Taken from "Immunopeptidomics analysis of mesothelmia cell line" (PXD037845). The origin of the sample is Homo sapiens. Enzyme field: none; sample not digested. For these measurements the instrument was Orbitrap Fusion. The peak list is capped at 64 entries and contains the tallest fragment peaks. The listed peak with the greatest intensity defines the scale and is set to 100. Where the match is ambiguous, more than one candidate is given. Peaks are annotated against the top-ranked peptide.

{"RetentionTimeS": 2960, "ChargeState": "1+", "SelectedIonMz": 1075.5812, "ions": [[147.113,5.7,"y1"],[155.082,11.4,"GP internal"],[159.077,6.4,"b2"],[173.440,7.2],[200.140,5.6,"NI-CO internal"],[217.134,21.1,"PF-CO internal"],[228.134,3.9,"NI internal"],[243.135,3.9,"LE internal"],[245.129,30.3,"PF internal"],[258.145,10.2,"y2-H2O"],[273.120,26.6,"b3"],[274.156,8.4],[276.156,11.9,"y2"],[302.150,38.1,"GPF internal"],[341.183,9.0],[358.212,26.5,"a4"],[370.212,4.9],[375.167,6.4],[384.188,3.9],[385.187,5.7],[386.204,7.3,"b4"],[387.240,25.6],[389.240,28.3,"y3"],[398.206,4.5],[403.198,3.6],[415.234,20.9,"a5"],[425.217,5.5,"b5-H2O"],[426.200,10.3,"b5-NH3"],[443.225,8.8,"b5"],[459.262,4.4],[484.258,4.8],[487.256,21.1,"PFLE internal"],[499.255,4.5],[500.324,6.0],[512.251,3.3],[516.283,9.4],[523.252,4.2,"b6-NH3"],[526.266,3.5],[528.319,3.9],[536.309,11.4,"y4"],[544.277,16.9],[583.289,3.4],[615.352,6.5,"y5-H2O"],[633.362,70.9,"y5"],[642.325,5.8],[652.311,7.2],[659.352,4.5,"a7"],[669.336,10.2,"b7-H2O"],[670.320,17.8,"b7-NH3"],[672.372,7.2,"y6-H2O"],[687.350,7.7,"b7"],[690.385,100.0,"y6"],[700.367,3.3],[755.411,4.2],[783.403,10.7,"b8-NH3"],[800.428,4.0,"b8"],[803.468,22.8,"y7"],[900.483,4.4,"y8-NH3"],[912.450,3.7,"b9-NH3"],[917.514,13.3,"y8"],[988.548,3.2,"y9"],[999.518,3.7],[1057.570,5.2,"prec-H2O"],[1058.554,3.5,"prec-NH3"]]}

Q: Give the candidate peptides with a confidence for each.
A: SANIGPFLEK
Assignment confidence: high
Alternatives: none close

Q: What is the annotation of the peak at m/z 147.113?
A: mz=147.113; ion=y1; description=the last residue (K), charge 1+

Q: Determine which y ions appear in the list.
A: y1, y2, y3, y4, y5, y6, y7, y8 and y9.